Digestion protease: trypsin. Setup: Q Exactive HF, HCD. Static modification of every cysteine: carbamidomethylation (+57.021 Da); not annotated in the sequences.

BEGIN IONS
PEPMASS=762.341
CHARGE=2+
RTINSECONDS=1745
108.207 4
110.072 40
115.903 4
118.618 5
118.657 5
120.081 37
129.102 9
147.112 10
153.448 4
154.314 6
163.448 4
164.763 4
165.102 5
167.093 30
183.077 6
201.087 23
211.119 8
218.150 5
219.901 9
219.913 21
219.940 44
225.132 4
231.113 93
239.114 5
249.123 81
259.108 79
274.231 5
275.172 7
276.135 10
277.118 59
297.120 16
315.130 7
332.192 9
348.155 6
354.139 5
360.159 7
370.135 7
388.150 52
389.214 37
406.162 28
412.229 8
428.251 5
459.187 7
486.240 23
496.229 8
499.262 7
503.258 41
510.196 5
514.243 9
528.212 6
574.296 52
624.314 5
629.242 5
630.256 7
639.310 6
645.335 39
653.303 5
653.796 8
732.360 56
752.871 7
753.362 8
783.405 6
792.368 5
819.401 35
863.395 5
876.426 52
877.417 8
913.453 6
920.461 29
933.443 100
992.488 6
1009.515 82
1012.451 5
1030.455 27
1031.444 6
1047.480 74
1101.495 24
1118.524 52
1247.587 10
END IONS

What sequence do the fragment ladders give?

Neutral precursor mass: 1522.667 Da, from m/z 762.341 at charge 2+.

y ladder as read from the C-terminus, with water plus a proton (19.018) as the base:
y1 147.112: +128.094 = K
y2 218.150: +71.038 = A
y3 275.172: +57.022 = G
y4 332.192: +57.020 = G
y5 389.214: +57.022 = G
y6 503.258: +114.044 = N
y7 574.296: +71.038 = A
y8 645.335: +71.039 = A
y9 732.360: +87.025 = S
y10 819.401: +87.041 = S
y11 876.426: +57.025 = G
y12 933.443: +57.017 = G
y13 1047.480: +114.037 = N
y14 1118.524: +71.044 = A
Subtract the last y ion from the whole peptide (MH+): 405.15 = residues not identified by this step

b series, N-terminal residue first, counted from a proton (1.007):
b2 277.118: +276.111 = a gap that may be E + F (this step gives no order)
b3 406.162: +129.044 = E

Partial sequence: <gap 276.111>EANGGSSAANGGGAK.

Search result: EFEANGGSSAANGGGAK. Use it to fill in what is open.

The gap of 276.111 is EF, calculated 276.111.
The whole peptide comes to 1522.665 Da, against 1522.667 measured.

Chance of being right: 99%
What each peak is: 147.112 y1; 218.150 y2; 275.172 y3; 332.192 y4; 389.214 y5; 503.258 y6; 574.296 y7; 645.335 y8; 732.360 y9; 819.401 y10; 876.426 y11; 933.443 y12; 1047.480 y13; 1118.524 y14; 277.118 b2; 406.162 b3; 129.102 y1-18; 486.240 y6-17; 1030.455 y13-17; 1101.495 y14-17; 259.108 b2-18; 388.150 b3-18; 459.187 b4-18; 630.256 b6-18; 249.123 a2; 183.077 int EA-18; 201.087 int EA; 297.120 int EAN-18; 315.130 int EAN; 348.155 int FEA; 120.081 imm. F